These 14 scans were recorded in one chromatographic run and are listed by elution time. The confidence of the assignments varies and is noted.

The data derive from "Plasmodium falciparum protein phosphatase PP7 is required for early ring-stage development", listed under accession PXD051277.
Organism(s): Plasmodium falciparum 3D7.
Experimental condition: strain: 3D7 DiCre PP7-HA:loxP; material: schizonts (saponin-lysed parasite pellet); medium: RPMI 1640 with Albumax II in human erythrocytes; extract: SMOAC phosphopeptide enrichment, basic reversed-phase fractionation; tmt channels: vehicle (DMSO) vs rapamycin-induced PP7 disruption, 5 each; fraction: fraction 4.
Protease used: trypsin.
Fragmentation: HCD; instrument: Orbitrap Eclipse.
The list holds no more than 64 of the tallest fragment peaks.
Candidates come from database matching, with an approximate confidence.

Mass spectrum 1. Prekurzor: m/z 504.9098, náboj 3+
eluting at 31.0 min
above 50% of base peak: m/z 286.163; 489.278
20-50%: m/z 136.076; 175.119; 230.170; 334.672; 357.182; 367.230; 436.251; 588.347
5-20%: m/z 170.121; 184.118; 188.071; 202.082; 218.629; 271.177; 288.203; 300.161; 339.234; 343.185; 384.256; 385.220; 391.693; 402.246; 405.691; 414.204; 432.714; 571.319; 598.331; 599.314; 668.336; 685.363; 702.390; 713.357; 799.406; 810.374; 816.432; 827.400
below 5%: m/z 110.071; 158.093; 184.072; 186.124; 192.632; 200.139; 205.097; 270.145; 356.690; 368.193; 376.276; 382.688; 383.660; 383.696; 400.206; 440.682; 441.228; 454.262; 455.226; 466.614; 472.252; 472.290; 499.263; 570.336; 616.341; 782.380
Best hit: (tmt)-HS(ph)YNNVSNIR
Match confidence: near certain
Competing matches: none close
Protein match: Sodium/hydrogen exchanger (PF3D7_1303500, Q8IET0)
Order taken from the database: S2-Y3
Labelled peaks:
* 175.119 = y1
* 288.203 = y2
* 402.246 = y3
* 489.278 = y4
* 588.347 = y5
* 702.390 = y6
* 816.432 = y7
* 367.230 = b1
* 184.118 = b1(2+)
* 158.093 = y1-NH3
* 271.177 = y2-NH3
* 385.220 = y3-NH3
* 570.336 = y5-H2O
* 571.319 = y5-NH3
* 286.163 = y5-NH3(2+)
* 685.363 = y6-NH3
* 343.185 = y6-NH3(2+)
* 799.406 = y7-NH3
* 400.206 = y7-NH3(2+)
* 436.251 = b2-H3PO4
* 218.629 = b2-H3PO4(2+)
* 599.314 = b3-H3PO4
* 300.161 = b3-H3PO4(2+)
* 713.357 = b4-H3PO4
* 357.182 = b4-H3PO4(2+)
* 827.400 = b5-H3PO4
* 414.204 = b5-H3PO4(2+)
* 339.234 = a1
* 472.252 = p-H3PO4(3+)
* 184.072 = internal SN-H2O
* 202.082 = internal SN
* 110.071 = H immonium
* 136.076 = Y immonium
* 230.170 = tag ion

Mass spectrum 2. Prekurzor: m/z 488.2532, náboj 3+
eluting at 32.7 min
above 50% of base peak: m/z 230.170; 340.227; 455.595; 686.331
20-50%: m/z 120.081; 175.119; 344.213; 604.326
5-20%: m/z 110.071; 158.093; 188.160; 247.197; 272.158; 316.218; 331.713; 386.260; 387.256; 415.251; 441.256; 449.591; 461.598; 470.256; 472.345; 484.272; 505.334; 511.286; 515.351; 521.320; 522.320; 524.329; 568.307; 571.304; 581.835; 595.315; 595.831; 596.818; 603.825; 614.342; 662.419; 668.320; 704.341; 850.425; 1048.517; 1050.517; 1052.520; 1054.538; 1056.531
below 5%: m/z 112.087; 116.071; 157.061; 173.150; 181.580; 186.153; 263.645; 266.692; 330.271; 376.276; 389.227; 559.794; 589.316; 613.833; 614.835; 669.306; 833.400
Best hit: (tmt)-NAS(ph)SDFK(tmt)R
Match confidence: very likely
Competing matches: (tmt)-NASS(ph)DFK(tmt)R - long shot
These differ only in where the modification sits.
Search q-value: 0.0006
Protein match: Serine/arginine-rich splicing factor 4 (PF3D7_1022400, Q8IJI0)
Order taken from the database: S4-D5
Labelled peaks, assuming the first:
* 175.119 = y1
* 266.692 = y2(2+)
* 340.227 = y3(2+)
* 441.256 = y5(2+)
* 344.213 = b1
* 415.251 = b2
* 158.093 = y1-NH3
* 515.351 = y2-NH3
* 662.419 = y3-NH3
* 331.713 = y3-NH3(2+)
* 389.227 = y4-NH3(2+)
* 511.286 = y7-H3PO4(2+)
* 484.272 = b3-H3PO4
* 571.304 = b4-H3PO4
* 686.331 = b5-H3PO4
* 833.400 = b6-H3PO4
* 595.831 = b7-H3PO4(2+)
* 316.218 = a1
* 387.256 = a2
* 455.595 = p-H3PO4(3+)
* 505.334 = internal FK(tmt)
* 112.087 = R-NH3 immonium
* 120.081 = F immonium
* 230.170 = tag ion

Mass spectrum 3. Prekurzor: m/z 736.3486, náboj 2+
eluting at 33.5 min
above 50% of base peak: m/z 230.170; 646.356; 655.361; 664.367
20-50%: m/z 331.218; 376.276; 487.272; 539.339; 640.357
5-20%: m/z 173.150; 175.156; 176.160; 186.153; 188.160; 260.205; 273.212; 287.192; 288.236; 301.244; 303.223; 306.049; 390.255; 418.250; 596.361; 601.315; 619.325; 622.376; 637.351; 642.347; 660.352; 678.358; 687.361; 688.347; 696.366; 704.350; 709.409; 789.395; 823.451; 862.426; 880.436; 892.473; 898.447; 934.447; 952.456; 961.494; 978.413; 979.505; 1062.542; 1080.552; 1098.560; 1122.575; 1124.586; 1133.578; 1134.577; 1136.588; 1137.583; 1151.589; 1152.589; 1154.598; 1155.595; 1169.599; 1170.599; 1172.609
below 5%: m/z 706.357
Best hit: (tmt)-TSSNS(ph)M(ox)YK(tmt)
Match confidence: likely
Competing matches: (tmt)-TSS(ph)NSM(ox)YK(tmt) - long shot; (tmt)-TSSNSM(ox)Y(ph)K(tmt) - long shot
These differ only in where the modification sits.
Protein match: Ubiquitin carboxyl-terminal hydrolase 1, putative (PF3D7_0104300, Q8I296)
Labelled peaks, assuming the first:
* 376.276 = y1
* 539.339 = y2
* 331.218 = b1
* 418.250 = b2
* 619.325 = b4
* 622.376 = y3-CH4SO
* 487.272 = b3-H2O
* 601.315 = b4-H2O
* 688.347 = b5-H3PO4
* 303.223 = a1
* 390.255 = a2
* 687.361 = p-H3PO4(2+)
* 704.350 = p-CH4SO(2+)
* 230.170 = tag ion

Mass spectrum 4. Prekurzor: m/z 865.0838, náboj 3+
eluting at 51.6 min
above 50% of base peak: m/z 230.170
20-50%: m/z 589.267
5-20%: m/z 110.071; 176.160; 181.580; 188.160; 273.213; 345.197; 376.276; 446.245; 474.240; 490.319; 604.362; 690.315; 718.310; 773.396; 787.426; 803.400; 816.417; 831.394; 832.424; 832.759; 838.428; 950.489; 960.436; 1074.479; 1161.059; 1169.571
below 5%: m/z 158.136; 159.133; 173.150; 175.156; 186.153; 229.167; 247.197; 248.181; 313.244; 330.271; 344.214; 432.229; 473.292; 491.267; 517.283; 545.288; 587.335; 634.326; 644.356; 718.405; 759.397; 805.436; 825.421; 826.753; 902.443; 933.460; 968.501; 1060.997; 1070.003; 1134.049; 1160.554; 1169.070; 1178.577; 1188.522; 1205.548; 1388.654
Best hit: (tmt)-DEDELENNK(tmt)YS(ph)NNNK(tmt)
Match confidence: very likely
Competing matches: (tmt)-DEDELENNK(tmt)Y(ph)SNNNK(tmt) - long shot
These differ only in where the modification sits.
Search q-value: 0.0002
Protein match: Guanylate cyclase alpha (GCalpha, Q8IHY1)
Order taken from the database: Y10-S11
Labelled peaks, assuming the first:
* 376.276 = y1
* 490.319 = y2
* 604.362 = y3
* 718.405 = y4
* 345.197 = b1
* 474.240 = b2
* 589.267 = b3
* 718.310 = b4
* 831.394 = b5
* 960.436 = b6
* 1074.479 = b7
* 1188.522 = b8
* 773.396 = b9(2+)
* 473.292 = y2-NH3
* 587.335 = y3-NH3
* 787.426 = y5-H3PO4
* 950.489 = y6-H3PO4
* 446.245 = a2
* 690.315 = a4
* 803.400 = a5
* 832.424 = p-H3PO4(3+)
* 230.170 = tag ion
* 832.759 = p-H3PO4(3+) M+1

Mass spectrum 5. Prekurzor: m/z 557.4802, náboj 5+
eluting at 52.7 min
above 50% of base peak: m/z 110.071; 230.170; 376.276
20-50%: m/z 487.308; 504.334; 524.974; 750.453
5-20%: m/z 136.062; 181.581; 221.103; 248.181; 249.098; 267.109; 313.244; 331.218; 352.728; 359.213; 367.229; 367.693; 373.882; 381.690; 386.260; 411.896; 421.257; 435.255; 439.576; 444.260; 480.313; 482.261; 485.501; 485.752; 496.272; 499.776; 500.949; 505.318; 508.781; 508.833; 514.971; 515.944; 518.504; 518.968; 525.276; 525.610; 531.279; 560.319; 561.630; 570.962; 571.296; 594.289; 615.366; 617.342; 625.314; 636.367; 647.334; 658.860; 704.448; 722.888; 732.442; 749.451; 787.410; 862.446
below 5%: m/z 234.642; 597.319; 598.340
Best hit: (tmt)-EHEHK(tmt)NT(ph)QEHIDNEQK(tmt)
Match confidence: near certain
Competing matches: none close
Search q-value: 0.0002
Protein match: peptidylprolyl isomerase (PF3D7_0812500, Q8IAW1)
Order taken from the database: T7-I11, D12-E14
Labelled peaks:
* 376.276 = y1
* 504.334 = y2
* 862.446 = y5
* 359.213 = b1
* 496.272 = b2
* 625.314 = b3
* 381.690 = b4(2+)
* 560.319 = b5(2+)
* 373.882 = b5(3+)
* 617.342 = b6(2+)
* 411.896 = b6(3+)
* 487.308 = y2-NH3
* 615.366 = y3-H2O
* 658.860 = b7-H3PO4(2+)
* 722.888 = b8-H3PO4(2+)
* 787.410 = b9-H3PO4(2+)
* 331.218 = a1
* 597.319 = a3
* 249.098 = internal HE-H2O
* 267.109 = internal HE
* 110.071 = H immonium
* 230.170 = tag ion

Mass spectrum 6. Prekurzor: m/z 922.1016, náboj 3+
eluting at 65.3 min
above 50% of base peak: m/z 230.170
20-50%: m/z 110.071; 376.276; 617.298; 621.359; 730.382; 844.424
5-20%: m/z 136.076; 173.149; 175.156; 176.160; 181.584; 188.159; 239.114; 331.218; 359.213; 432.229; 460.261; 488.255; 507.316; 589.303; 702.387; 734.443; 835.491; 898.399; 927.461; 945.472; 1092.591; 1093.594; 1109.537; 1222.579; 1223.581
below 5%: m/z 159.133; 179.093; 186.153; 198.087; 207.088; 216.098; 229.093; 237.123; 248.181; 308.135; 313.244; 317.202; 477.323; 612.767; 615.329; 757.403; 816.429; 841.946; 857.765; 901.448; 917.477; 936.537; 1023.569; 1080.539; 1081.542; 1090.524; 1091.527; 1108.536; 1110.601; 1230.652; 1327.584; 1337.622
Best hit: (tmt)-EEEINTYNNTHS(ph)STTINMK(tmt)
Match confidence: likely
Competing matches: (tmt)-EEEINTYNNT(ph)HSSTTINMK(tmt) - long shot
These differ only in where the modification sits.
Protein match: Zinc finger protein, putative (PF3D7_1433400, Q8ILC9)
Labelled peaks, assuming the first:
* 376.276 = y1
* 507.316 = y2
* 621.359 = y3
* 734.443 = y4
* 835.491 = y5
* 936.537 = y6
* 1023.569 = y7
* 359.213 = b1
* 488.255 = b2
* 617.298 = b3
* 730.382 = b4
* 844.424 = b5
* 945.472 = b6
* 1108.536 = b7
* 1222.579 = b8
* 1092.591 = y8-H3PO4
* 615.329 = y9-H3PO4(2+)
* 927.461 = b6-H2O
* 1090.524 = b7-H2O
* 331.218 = a1
* 460.261 = a2
* 589.303 = a3
* 702.387 = a4
* 816.429 = a5
* 917.477 = a6
* 1080.539 = a7
* 198.087 = internal NT-H2O
* 216.098 = internal NT
* 229.093 = internal NN
* 239.114 = internal TH
* 110.071 = H immonium
* 136.076 = Y immonium
* 230.170 = tag ion
* 1081.542 = a7 M+1
* 1091.527 = b7-H2O M+1
* 1093.594 = y8-H3PO4 M+1
* 1109.537 = b7 M+1
* 1223.581 = b8 M+1

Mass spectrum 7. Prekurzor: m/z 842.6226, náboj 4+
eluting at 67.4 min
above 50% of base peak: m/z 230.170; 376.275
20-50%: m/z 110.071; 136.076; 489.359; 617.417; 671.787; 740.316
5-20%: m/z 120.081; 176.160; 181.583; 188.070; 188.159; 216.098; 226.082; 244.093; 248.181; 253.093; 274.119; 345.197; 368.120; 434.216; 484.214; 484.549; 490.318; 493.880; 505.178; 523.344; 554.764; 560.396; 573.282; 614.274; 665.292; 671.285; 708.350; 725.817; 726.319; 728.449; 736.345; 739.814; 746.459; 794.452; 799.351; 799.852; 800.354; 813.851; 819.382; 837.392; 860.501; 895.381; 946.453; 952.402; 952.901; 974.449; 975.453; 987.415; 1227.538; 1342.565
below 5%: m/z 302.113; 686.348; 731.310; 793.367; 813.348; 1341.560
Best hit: (tmt)-DNNYTHHDDHFYNSS(ph)SYTNEGAIK(tmt)
Match confidence: long shot
Competing matches: (tmt)-DNNYTHHDDHFYNS(ph)SSYTNEGAIK(tmt) - long shot; (tmt)-DNNYTHHDDHFYNSSS(ph)YTNEGAIK(tmt) - long shot; (tmt)-DNNYTHHDDHFYNSSSYT(ph)NEGAIK(tmt) - long shot
These differ only in where the modification sits.
Protein match: Protein kinase, putative (PF3D7_0926100, Q8I2P8)
Labelled peaks, assuming the first:
* 376.275 = y1
* 489.359 = y2
* 560.396 = y3
* 617.417 = y4
* 746.459 = y5
* 860.501 = y6
* 345.197 = b1
* 573.282 = b3
* 736.345 = b4
* 837.392 = b5
* 974.449 = b6
* 1341.560 = b9
* 671.285 = b9(2+)
* 739.814 = b10(2+)
* 813.348 = b11(2+)
* 728.449 = y5-H2O
* 819.382 = b5-H2O
* 708.350 = a4
* 946.453 = a6
* 216.098 = internal TN
* 226.082 = internal NE-H2O
* 244.093 = internal NE
* 253.093 = internal HD
* 368.120 = internal HDD
* 505.178 = internal HHDD
* 110.071 = H immonium
* 120.081 = F immonium
* 136.076 = Y immonium
* 230.170 = tag ion
* 740.316 = b10(2+) M+1
* 1342.565 = b9 M+1

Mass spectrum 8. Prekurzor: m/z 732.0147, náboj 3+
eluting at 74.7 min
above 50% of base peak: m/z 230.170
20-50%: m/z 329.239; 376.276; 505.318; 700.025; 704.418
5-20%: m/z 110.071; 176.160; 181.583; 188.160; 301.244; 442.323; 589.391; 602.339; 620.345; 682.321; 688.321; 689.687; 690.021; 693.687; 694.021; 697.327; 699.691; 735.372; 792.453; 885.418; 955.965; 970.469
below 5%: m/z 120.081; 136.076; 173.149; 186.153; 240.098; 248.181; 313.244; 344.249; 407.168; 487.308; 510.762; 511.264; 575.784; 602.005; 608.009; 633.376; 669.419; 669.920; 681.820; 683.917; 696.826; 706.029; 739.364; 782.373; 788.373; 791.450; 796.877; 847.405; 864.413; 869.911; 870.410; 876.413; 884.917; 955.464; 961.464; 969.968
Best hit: (tmt)-VLFDSSS(ph)EREDDEK(tmt)
Match confidence: toss-up
Competing matches: (tmt)-VLFDSS(ph)SEREDDEK(tmt) - toss-up
These differ only in where the modification sits.
Protein match: ATP-dependent RNA helicase DDX60, putative (PF3D7_0903400, Q8I3B4)
Labelled peaks, assuming the first:
* 376.276 = y1
* 505.318 = y2
* 620.345 = y3
* 735.372 = y4
* 864.413 = y5
* 510.762 = y6(2+)
* 329.239 = b1
* 442.323 = b2
* 589.391 = b3
* 704.418 = b4
* 791.450 = b5
* 487.308 = y2-H2O
* 602.339 = y3-H2O
* 696.826 = y10-H3PO4(2+)
* 301.244 = a1
* 120.081 = F immonium
* 230.170 = tag ion

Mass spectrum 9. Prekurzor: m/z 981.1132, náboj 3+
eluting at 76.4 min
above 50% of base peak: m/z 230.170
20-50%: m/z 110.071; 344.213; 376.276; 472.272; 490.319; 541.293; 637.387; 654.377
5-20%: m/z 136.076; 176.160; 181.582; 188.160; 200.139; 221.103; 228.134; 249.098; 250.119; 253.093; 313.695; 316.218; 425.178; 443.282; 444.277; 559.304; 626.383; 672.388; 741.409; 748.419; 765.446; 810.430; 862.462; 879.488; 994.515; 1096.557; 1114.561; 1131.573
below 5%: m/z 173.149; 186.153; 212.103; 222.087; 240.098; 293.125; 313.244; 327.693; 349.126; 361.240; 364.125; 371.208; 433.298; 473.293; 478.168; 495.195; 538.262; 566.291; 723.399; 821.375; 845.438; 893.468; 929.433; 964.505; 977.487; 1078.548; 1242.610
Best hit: (tmt)-NQSIS(ph)S(ph)TANLNYQHDNQFNK(tmt)
Match confidence: long shot
Competing matches: (tmt)-NQSIS(ph)STANLNY(ph)QHDNQFNK(tmt) - long shot; (tmt)-NQS(ph)ISSTANLNY(ph)QHDNQFNK(tmt) - long shot; (tmt)-NQSIS(ph)ST(ph)ANLNYQHDNQFNK(tmt) - long shot
These differ only in where the modification sits.
Labelled peaks, assuming the first:
* 376.276 = y1
* 490.319 = y2
* 637.387 = y3
* 765.446 = y4
* 879.488 = y5
* 994.515 = y6
* 1131.573 = y7
* 566.291 = y7(2+)
* 344.213 = b1
* 472.272 = b2
* 559.304 = b3
* 672.388 = b4
* 473.293 = y2-NH3
* 748.419 = y4-NH3
* 862.462 = y5-NH3
* 977.487 = y6-NH3
* 1242.610 = y8-NH3
* 541.293 = b3-H2O
* 654.377 = b4-H2O
* 741.409 = b5-H3PO4
* 821.375 = b5-H2O
* 316.218 = a1
* 444.277 = a2
* 200.139 = internal NL-CO
* 228.134 = internal NL
* 253.093 = internal HD
* 495.195 = internal QHDN
* 110.071 = H immonium
* 136.076 = Y immonium
* 230.170 = tag ion

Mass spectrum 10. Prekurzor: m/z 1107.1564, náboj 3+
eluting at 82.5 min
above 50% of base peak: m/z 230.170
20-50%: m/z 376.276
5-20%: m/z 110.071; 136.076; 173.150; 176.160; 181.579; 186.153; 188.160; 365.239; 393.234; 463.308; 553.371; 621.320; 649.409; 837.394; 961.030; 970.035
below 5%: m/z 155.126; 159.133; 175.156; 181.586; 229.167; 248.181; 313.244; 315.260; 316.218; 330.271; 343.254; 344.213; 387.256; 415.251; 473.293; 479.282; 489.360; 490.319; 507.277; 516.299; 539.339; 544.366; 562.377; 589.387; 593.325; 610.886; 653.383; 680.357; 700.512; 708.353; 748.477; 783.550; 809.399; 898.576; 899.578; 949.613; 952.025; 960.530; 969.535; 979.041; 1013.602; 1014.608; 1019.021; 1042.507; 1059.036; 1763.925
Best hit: (tmt)-YNNSEY(ph)S(ph)YNSDEEDDK(tmt)VSVSK(tmt)
Match confidence: long shot
Competing matches: (tmt)-YNNSEYS(ph)YNS(ph)DEEDDK(tmt)VSVSK(tmt) - long shot; (tmt)-YNNSEY(ph)SYNS(ph)DEEDDK(tmt)VSVSK(tmt) - long shot; (tmt)-YNNSEY(ph)SY(ph)NSDEEDDK(tmt)VSVSK(tmt) - long shot
These differ only in where the modification sits.
Labelled peaks, assuming the first:
* 376.276 = y1
* 463.308 = y2
* 562.377 = y3
* 649.409 = y4
* 748.477 = y5
* 553.371 = y6(2+)
* 610.886 = y7(2+)
* 393.234 = b1
* 507.277 = b2
* 621.320 = b3
* 708.353 = b4
* 837.394 = b5
* 544.366 = y3-H2O
* 365.239 = a1
* 479.282 = a2
* 593.325 = a3
* 680.357 = a4
* 809.399 = a5
* 136.076 = Y immonium
* 230.170 = tag ion

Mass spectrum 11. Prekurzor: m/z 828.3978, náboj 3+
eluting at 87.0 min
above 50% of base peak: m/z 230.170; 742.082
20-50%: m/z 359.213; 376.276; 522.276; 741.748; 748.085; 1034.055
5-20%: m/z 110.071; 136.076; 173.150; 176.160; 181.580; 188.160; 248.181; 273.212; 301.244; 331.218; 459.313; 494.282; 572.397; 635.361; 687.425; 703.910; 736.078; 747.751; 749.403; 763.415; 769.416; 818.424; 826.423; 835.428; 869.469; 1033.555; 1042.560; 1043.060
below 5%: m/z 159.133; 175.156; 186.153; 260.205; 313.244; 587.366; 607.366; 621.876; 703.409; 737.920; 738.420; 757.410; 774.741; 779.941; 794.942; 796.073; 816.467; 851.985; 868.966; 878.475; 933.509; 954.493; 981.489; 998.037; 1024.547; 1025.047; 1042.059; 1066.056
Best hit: (tmt)-EYLNS(ph)YS(ph)K(tmt)EDIM(ox)K(tmt)
Match confidence: very likely
Competing matches: (tmt)-EYLNS(ph)Y(ph)SK(tmt)EDIM(ox)K(tmt) - long shot; (tmt)-EYLNSY(ph)S(ph)K(tmt)EDIM(ox)K(tmt) - long shot
These differ only in where the modification sits.
Protein match: Uncharacterized protein (PF3D7_0724100, Q8IBL1)
Order taken from the database: S5-M12
Labelled peaks, assuming the first:
* 376.276 = y1
* 359.213 = b1
* 522.276 = b2
* 635.361 = b3
* 749.403 = b4
* 459.313 = y2-CH4SO
* 572.397 = y3-CH4SO
* 687.425 = y4-CH4SO
* 816.467 = y5-CH4SO
* 818.424 = b5-H3PO4
* 981.489 = b6-H3PO4
* 331.218 = a1
* 494.282 = a2
* 607.366 = a3
* 136.076 = Y immonium
* 230.170 = tag ion

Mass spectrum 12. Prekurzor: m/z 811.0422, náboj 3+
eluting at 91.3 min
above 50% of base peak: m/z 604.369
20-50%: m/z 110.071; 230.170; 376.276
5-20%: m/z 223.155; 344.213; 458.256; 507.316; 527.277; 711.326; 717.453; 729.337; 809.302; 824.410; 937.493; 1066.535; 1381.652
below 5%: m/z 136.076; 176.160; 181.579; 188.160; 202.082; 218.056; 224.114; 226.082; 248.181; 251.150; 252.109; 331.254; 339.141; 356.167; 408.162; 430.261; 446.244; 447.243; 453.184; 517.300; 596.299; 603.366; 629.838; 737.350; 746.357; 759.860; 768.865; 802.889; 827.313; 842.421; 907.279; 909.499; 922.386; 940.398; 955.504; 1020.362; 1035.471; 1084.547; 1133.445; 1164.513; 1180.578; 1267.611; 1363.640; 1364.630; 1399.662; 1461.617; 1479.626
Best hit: (tmt)-NNS(ph)SDLLENS(ph)NHIPMK(tmt)
Match confidence: likely
Competing matches: (tmt)-NNS(ph)S(ph)DLLENSNHIPMK(tmt) - long shot
These differ only in where the modification sits.
Protein match: Uncharacterized protein (PF3D7_0714600, Q8IBV1)
Labelled peaks, assuming the first:
* 376.276 = y1
* 507.316 = y2
* 604.369 = y3
* 717.453 = y4
* 344.213 = b1
* 458.256 = b2
* 827.313 = b5
* 940.398 = b6
* 527.277 = b3-H3PO4
* 729.337 = b5-H3PO4
* 809.302 = b5-H2O
* 842.421 = b6-H3PO4
* 922.386 = b6-H2O
* 955.504 = b7-H3PO4
* 1035.471 = b7-H2O
* 1084.547 = b8-H3PO4
* 1164.513 = b8-H2O
* 1479.626 = b11-H3PO4
* 430.261 = a2
* 223.155 = internal HI-CO
* 224.114 = internal NH-CO
* 251.150 = internal HI
* 252.109 = internal NH
* 110.071 = H immonium
* 230.170 = tag ion

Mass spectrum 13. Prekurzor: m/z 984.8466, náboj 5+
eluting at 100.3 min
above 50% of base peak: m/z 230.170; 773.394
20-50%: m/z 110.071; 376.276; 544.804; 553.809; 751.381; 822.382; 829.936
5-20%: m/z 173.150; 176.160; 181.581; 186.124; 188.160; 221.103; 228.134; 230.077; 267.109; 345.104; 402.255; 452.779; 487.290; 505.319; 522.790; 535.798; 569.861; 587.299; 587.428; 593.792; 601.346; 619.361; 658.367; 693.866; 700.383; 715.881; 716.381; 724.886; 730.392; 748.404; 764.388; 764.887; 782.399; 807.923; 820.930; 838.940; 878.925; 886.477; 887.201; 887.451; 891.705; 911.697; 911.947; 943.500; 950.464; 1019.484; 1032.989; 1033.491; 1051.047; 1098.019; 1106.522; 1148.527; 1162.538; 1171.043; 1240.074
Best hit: (tmt)-K(tmt)SETS(ph)DINDDLINVDM(ox)HEFSNNEK(tmt)DES(ph)SDENEK(tmt)
Match confidence: very likely
Competing matches: (tmt)-K(tmt)SET(ph)SDINDDLINVDM(ox)HEFSNNEK(tmt)DES(ph)SDENEK(tmt) - long shot
These differ only in where the modification sits.
Protein match: GPCR-like receptor SR25 (PF3D7_0713400, Q8IBW3)
Order taken from the database: S2-E3, S5-D6, I7-D10, I12-S27, S28-D29
Labelled peaks, assuming the first:
* 376.276 = y1
* 505.319 = y2
* 619.361 = y3
* 748.404 = y4
* 950.464 = y6
* 587.428 = b1
* 402.255 = b3(2+)
* 452.779 = b4(2+)
* 593.792 = b6(2+)
* 822.382 = b10(2+)
* 878.925 = b11(2+)
* 601.346 = y3-H2O
* 730.392 = y4-H2O
* 1019.484 = y7-H3PO4
* 1148.527 = y8-H3PO4
* 1032.989 = y14-H3PO4(2+)
* 1106.522 = y15-H3PO4(2+)
* 1171.043 = y16-H3PO4(2+)
* 487.290 = b5-H3PO4(2+)
* 544.804 = b6-H3PO4(2+)
* 658.367 = b8-H3PO4(2+)
* 715.881 = b9-H3PO4(2+)
* 773.394 = b10-H3PO4(2+)
* 829.936 = b11-H3PO4(2+)
* 886.477 = b12-H3PO4(2+)
* 943.500 = b13-H3PO4(2+)
* 228.134 = internal IN
* 230.077 = internal ND
* 267.109 = internal HE
* 345.104 = internal NDD
* 716.381 = internal NEK(tmt)D
* 110.071 = H immonium
* 230.170 = tag ion
* 1033.491 = y14-H3PO4(2+) M+1

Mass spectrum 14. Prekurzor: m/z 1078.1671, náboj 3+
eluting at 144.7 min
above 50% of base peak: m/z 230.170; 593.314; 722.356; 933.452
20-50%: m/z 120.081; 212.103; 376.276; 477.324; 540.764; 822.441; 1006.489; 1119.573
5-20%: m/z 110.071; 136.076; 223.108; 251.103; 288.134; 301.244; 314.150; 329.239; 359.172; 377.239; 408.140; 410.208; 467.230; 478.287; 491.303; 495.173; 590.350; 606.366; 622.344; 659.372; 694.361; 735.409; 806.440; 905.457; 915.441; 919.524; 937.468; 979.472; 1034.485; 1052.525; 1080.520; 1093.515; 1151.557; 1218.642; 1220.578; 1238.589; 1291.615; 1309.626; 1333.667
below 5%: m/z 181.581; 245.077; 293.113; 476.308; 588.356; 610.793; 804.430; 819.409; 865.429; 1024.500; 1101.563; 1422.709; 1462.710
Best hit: (tmt)-FTDEPNFASAISYEDVLS(ph)DSEETK(tmt)
Match confidence: near certain
Competing matches: none close
Protein match: Uncharacterized protein (PF3D7_1315500, Q8IEF9)
Order taken from the database: S12-S18
Labelled peaks:
* 376.276 = y1
* 477.324 = y2
* 606.366 = y3
* 735.409 = y4
* 822.441 = y5
* 937.468 = y6
* 377.239 = b1
* 478.287 = b2
* 593.314 = b3
* 722.356 = b4
* 819.409 = b5
* 933.452 = b6
* 1080.520 = b7
* 1151.557 = b8
* 1238.589 = b9
* 1309.626 = b10
* 1422.709 = b11
* 588.356 = y3-H2O
* 804.430 = y5-H2O
* 1006.489 = y7-H3PO4
* 1119.573 = y8-H3PO4
* 1218.642 = y9-H3PO4
* 1333.667 = y10-H3PO4
* 1462.710 = y11-H3PO4
* 915.441 = b6-H2O
* 1220.578 = b9-H2O
* 1291.615 = b10-H2O
* 694.361 = a4
* 905.457 = a6
* 1052.525 = a7
* 212.103 = internal PN
* 223.108 = internal SY-CO
* 245.077 = internal DE
* 251.103 = internal SY
* 293.113 = internal YE
* 359.172 = internal PNF
* 408.140 = internal YED
* 495.173 = internal SYED
* 120.081 = F immonium
* 136.076 = Y immonium
* 230.170 = tag ion